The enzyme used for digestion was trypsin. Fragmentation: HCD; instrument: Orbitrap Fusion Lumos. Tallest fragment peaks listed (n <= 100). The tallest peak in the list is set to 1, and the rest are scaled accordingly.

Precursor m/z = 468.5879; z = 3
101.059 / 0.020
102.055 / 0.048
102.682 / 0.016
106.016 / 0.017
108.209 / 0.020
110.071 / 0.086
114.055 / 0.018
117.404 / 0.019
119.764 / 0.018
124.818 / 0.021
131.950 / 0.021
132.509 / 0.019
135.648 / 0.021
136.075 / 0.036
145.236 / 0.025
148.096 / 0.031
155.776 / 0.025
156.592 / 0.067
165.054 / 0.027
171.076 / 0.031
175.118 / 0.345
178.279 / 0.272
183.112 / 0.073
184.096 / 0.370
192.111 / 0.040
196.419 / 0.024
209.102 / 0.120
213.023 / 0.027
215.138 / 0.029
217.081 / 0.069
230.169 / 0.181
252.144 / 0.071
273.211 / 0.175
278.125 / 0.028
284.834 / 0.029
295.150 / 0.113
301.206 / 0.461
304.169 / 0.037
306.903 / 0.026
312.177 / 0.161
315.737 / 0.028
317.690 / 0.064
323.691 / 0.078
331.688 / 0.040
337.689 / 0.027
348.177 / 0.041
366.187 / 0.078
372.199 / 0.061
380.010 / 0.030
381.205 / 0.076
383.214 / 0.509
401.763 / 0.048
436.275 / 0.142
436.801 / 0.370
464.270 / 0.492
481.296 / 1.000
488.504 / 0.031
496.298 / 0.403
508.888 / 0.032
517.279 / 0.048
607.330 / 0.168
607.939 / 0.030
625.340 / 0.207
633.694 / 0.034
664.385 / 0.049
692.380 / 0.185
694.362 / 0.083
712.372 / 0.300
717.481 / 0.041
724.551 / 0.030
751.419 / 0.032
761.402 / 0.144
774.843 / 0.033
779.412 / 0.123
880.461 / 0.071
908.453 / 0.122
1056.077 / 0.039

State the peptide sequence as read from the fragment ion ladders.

A neutral mass of 1402.742 Da follows from the precursor at m/z 468.5879 with charge 3+.

y series, C-terminal residue first, counted from water plus a proton (19.018):
y1 175.118: +156.100 = R
y2 312.177: +137.059 = H
y3 383.214: +71.037 = A
y4 496.298: +113.084 = L/I
y5 625.340: +129.042 = E
y6 712.372: +87.032 = S
Last y -> MH+ (whole peptide): 691.38 = an unread stretch

b ladder (N-terminus first), start = proton (1.007):
b1 301.206: +300.199 = A with the terminal +229.16
b2 464.270: +163.064 = Y
b(n) 692.380: +228.110 = a gap that fits D + L/I, or E + V, or M + P (order open)
b(n) 779.412: +87.032 = S
b(n) 908.453: +129.041 = E

That gives [TMT6plex]-AY[228.110]SELAHR; these steps do not settle the rest. Leu and Ile weigh the same, so both are written L.

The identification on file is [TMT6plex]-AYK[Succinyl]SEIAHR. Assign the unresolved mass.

228.110: K[Succinyl], 228.111 by calculation
Peptide mass: 1402.741 Da (calculated).

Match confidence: 0.90
Assignments: 102.06 (E immonium) | 110.07 (H immonium) | 136.08 (Y immonium) | 156.59 (y2²⁺) | 175.12 (y1) | 192.11 (y3²⁺) | 209.10 (int AH) | 217.08 (int SE) | 230.17 (intact tag) | 273.21 (a1) | 295.15 (y2-NH3) | 301.21 (b1) | 304.17 (y5-H2O²⁺) | 312.18 (y2) | 337.69 (b3-H2O²⁺) | 348.18 (y6-NH3²⁺) | 366.19 (y3-NH3) | 381.21 (b4-H2O²⁺) | 383.21 (y3) | 436.28 (a2) | 464.27 (b2) | 496.30 (y4) | 607.33 (y5-H2O) | 625.34 (y5) | 664.39 (a3) | 692.38 (b3) | 694.36 (y6-H2O) | 712.37 (y6) | 751.42 (a4) | 761.40 (b4-H2O) | 779.41 (b4) | 880.46 (a5) | 908.45 (b5)